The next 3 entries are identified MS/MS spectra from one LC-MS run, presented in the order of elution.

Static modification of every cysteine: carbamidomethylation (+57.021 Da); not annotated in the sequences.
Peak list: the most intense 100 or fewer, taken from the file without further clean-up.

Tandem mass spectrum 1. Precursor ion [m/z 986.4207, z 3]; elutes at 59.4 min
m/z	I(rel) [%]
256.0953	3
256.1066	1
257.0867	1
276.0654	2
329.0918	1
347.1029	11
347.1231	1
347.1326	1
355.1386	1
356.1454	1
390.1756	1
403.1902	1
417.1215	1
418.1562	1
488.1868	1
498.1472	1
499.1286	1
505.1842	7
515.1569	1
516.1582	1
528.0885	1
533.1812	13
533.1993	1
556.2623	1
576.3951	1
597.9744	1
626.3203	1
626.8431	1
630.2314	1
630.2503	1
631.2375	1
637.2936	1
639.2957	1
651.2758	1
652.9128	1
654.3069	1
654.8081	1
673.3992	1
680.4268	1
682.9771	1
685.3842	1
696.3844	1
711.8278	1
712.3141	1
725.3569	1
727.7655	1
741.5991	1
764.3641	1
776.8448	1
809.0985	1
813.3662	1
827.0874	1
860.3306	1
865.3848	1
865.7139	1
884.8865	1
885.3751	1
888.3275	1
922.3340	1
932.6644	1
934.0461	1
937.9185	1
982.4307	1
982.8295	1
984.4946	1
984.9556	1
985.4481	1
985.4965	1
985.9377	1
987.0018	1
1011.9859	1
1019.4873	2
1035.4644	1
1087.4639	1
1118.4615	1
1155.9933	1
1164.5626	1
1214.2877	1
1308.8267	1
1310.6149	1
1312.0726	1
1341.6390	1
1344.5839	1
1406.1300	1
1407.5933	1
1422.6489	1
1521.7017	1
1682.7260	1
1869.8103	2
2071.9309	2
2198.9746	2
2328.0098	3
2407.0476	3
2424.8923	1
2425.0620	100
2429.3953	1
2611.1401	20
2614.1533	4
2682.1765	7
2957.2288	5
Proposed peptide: DCAWPEETVTSCVDCKPGTICQESK [0.90]
Formula: C120H189N33O46S4; Observed mass: 2956.240 Da
Labelled peaks: 651.2758 [y(5)+] | 764.3641 [y(6)+ +I] | 1019.4873 [y(9)+ +PGT] | 654.3069 [y(11)++ +CK] | 711.8278 [y(12)++ +D] | 1521.7017 [y(13)+ +V] | 884.8865 [y(15)++ +SC] | 1869.8103 [y(16)+ +T] | 1035.4644 [y(18)++ +TV] | 2198.9746 [y(19)+ +E] | 2328.0098 [y(20)+ +E] | 2425.0620 [y(21)+ +P] | 2611.1401 [y(22)+ +W] | 2682.1765 [y(23)+ +A] | 276.0654 [b(2)+ +DC] | 347.1029 [b(3)+ +A] | 533.1812 [b(4)+ +W] | 630.2314 [b(5)+ +P] | 888.3275 [b(7)+ +EE] | 1155.9933 [y(20)-NH3++] | 2407.0476 [y(21)-H2O+] | 329.0918 [b(3)-H2O+] | 505.1842 [a(4)+] | 2957.2288 [prec+] | 356.1454 [internal PEE] | 418.1562 [internal CAW] | 556.2623 [internal PEETV] | 654.8081 [y(11)++ isotope]

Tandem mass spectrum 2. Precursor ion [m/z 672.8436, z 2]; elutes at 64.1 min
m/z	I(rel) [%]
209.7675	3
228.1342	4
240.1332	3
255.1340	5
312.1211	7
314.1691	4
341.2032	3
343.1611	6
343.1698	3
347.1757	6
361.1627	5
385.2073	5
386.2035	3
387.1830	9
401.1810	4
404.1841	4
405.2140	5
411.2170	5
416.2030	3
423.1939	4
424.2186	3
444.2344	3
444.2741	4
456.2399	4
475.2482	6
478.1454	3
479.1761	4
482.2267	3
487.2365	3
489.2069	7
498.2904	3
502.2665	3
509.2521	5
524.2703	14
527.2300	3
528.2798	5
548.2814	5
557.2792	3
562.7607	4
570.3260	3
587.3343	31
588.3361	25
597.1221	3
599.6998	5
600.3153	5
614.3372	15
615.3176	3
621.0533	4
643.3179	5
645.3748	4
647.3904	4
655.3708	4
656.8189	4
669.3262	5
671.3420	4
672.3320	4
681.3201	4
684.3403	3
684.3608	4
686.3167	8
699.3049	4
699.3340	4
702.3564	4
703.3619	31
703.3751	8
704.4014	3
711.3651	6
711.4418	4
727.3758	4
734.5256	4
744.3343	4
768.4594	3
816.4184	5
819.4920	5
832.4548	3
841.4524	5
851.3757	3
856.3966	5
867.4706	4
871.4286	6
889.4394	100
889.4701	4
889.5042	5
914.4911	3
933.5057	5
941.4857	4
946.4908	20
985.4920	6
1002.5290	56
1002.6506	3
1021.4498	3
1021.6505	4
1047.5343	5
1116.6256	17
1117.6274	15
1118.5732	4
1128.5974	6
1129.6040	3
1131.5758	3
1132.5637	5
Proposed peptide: AAAELWDLAQEK [0.99]
Formula: C60H93N15O20; Observed mass: 1343.673 Da
Labelled peaks: 475.2482 [y(4)+] | 703.3619 [y(6)+ +DL] | 889.4394 [y(7)+ +W] | 1002.5290 [y(8)+ +L] | 1131.5758 [y(9)+ +E] | 343.1611 [b(4)+] | 456.2399 [b(5)+ +L] | 941.4857 [b(9)+] | 386.2035 [y(3)-H2O+] | 387.1830 [y(3)-NH3+] | 570.3260 [y(5)-H2O+] | 871.4286 [y(7)-H2O+] | 985.4920 [y(8)-NH3+] | 557.2792 [y(9)-H2O++] | 314.1691 [internal AEL] | 385.2073 [internal AAEL] | 528.2798 [internal LWDL]

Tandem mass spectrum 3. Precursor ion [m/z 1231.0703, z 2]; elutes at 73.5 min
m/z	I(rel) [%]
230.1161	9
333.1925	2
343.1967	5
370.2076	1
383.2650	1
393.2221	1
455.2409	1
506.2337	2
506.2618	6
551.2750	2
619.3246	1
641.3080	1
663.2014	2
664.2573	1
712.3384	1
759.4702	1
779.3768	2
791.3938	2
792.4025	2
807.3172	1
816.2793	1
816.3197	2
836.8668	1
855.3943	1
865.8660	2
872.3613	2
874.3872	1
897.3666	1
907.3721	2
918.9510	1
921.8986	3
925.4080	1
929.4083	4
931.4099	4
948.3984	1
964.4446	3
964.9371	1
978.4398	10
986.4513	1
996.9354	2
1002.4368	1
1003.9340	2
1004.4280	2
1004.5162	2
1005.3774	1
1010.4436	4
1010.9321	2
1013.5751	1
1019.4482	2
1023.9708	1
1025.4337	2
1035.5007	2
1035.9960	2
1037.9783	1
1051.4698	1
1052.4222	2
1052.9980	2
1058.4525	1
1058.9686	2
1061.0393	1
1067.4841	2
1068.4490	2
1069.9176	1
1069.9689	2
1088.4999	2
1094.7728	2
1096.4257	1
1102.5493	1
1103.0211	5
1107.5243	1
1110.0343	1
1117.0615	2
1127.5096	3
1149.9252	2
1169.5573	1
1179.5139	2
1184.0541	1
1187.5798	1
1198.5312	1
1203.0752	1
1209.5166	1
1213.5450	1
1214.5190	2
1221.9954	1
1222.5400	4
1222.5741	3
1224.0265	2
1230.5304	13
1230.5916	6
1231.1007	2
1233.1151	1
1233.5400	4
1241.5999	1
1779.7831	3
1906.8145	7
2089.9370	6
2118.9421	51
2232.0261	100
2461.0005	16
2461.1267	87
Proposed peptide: IVIGCDDTGNPVHYEEGVYIPN [0.90]
Formula: C108H161N27O37S; Observed mass: 2460.126 Da
Labelled peaks: 230.1161 [y(2)+ +PN] | 343.1967 [y(3)+ +I] | 506.2618 [y(4)+ +Y] | 791.3938 [y(7)+ +EGV] | 1068.4490 [y(19)++] | 383.2650 [b(4)+] | 874.3872 [b(8)+] | 931.4099 [b(9)+ +G] | 1241.5999 [b(12)+ +NPV] | 978.4398 [b(18)++] | 2118.9421 [b(19)+ +Y] | 2232.0261 [b(20)+ +I] | 1051.4698 [b(19)-NH3++] | 1107.5243 [b(20)-H2O++] | 1222.5741 [prec-NH3++] | 2461.1267 [prec+] | 792.4025 [y(7)+ isotope]

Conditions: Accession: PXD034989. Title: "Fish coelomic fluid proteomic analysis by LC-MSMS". Digestion: trypsin. Recorded on timsTOF Pro.